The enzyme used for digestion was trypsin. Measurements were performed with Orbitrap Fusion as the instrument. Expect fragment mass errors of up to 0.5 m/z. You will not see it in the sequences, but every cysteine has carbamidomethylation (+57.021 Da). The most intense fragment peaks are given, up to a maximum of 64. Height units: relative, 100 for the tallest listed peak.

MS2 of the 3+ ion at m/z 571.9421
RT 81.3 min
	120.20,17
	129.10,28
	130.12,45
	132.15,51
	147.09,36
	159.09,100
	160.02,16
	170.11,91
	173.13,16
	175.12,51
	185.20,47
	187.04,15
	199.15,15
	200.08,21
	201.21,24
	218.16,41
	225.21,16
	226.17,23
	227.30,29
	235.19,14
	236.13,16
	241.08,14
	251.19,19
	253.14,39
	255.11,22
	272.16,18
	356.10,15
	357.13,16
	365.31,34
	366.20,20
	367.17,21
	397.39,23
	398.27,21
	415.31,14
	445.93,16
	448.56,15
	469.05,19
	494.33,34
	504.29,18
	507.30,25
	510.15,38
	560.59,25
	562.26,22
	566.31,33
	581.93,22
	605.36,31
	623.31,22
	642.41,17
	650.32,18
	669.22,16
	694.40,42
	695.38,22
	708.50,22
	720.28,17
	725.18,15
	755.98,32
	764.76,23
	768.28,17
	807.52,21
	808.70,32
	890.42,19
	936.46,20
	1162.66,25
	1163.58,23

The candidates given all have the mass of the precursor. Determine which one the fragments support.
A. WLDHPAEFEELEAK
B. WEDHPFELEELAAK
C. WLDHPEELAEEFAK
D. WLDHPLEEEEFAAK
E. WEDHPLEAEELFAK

(C)
Series b and y, matched ions: 8 for A, 5 for B, 14 for C, 9 for D and 8 for E.

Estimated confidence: high, 99%
Peaks accounted for:
120.20: imm F
130.12: y1-NH3
147.09: y1
159.09: imm W
201.21: y2-NH3
218.16: y2
272.16: a2
365.31: y3
415.31: b3
469.05: y8++
494.33: y4
510.15: y13+++
566.31: precursor-H2O+++
581.93: y10++
605.36: y5-H2O
623.31: y5
650.32: y11++
694.40: y6
695.38: y6 13C
764.76: y13++
807.52: y7
936.46: y8
1162.66: y10
1163.58: y10 13C